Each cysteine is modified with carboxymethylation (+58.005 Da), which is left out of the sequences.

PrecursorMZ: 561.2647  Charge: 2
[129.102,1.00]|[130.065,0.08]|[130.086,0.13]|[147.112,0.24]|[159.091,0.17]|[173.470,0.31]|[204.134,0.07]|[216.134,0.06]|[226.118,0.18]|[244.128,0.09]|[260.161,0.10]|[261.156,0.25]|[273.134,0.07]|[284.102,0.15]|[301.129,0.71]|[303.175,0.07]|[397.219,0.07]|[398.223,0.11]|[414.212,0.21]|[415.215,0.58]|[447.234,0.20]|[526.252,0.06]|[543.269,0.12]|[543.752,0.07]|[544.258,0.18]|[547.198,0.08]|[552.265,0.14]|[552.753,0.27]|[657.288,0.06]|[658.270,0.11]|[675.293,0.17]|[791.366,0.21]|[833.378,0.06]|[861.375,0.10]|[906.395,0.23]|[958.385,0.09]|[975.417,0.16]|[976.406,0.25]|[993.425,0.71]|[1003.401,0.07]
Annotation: 147.112 = y1 +K | 261.156 = y2 +N | 447.234 = y3 +W | 791.366 = y6 +TNE | 906.395 = y7 +D | 993.425 = y8 +S | 216.134 = b2 +KS | 675.293 = b6 | 861.375 = b7 +W | 975.417 = b8 +N | 129.102 = y1-H2O | 130.086 = y1-NH3 | 244.128 = y2-NH3 | 976.406 = y8-NH3 | 657.288 = b6-H2O | 658.270 = b6-NH3 | 958.385 = b8-NH3 | 833.378 = a7 | 552.753 = precursor-NH3(2+) | 273.134 = internal-WN-CO | 301.129 = internal-WN | 159.091 = imm. W
Peptide: KSDTNEWNK
Confidence: confident, 99%
Modified residues: none | Theoretical neutral mass: 1120.5149 Da | Explained intensity: 67% | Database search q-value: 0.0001 | From protein: Ankycorbin (RAI14, Q9P0K7) | Protein positions: 10-18 | Precursor neutral mass: 1120.515 Da | Order not shown by the fragments: T4-E6

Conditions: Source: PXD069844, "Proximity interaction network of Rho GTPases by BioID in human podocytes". In terms of species, the sample is from Homo sapiens. Conditions of this sample: material: immortalized podocytes, streptavidin pulldown; treatment: BioID bait Rac1; genotype: wild type. Proteins were cut into peptides with trypsin. The mass spectrometer was Orbitrap Fusion.